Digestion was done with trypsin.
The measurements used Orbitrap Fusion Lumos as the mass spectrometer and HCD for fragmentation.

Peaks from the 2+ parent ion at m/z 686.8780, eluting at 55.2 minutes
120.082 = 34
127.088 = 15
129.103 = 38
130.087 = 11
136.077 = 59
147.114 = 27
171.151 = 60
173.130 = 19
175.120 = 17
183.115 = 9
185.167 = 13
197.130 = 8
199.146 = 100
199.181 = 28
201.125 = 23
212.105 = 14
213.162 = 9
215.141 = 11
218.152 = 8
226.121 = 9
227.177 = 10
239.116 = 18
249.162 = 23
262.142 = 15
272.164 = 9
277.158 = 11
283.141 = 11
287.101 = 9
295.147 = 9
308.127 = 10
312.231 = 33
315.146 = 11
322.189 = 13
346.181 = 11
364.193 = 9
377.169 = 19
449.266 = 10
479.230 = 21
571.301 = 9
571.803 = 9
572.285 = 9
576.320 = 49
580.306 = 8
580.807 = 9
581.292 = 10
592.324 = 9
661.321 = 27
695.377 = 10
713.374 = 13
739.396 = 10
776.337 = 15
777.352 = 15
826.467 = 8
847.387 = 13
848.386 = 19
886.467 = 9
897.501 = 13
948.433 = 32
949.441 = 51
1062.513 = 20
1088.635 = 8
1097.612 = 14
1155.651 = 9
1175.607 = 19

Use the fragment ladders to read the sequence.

From precursor m/z 686.8780 and charge 2+, the neutral mass comes to 1371.741 Da.

y-ion series, C-terminus onward, starting at 19.018 (water plus a proton):
y1 147.114: +128.096 = K
y2 262.142: +115.028 = D
y3 377.169: +115.027 = D
y? 661.321: +284.152 = maybe Q + R; order not shown
y? 847.387: +186.066 = maybe W, or A + D, or E + G; order not shown
y? 948.433: +101.046 = T
Beyond the last y ion, up to the whole peptide (MH+): 424.32 = a gap, left open

The b-ion series, read from the N-terminus, with a start of 1.007 (one proton):
b2 199.146: +198.139 = a gap consistent with V + V
b3 312.231: +113.085 = L/I

Between the cleavages of b 312.231 and y 948.433, by the precursor mass: 113.09 = L/I

That gives {198.139}LLT{186.066}{284.152}DDK; these steps do not settle the rest. Mass does not tell L from I, so L stands for either.

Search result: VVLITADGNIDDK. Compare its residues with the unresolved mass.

- VV: calculated 198.137, observed 198.139
- AD: calculated 186.064, observed 186.066
- GNI: calculated 284.148, observed 284.152
The peptide's calculated mass is 1371.725 Da.

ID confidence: 99%
Fragment annotation: {"b2+": 199.146, "a2+": 171.151, "y1-H2O+": 129.103, "b3+": 312.231, "y9+": 948.433, "y1+": 147.114, "y6+": 661.321, "y3+": 377.169, "y2+": 262.142, "y8+": 847.387, "y1-NH3+": 130.087, "internal-DGN": 287.101}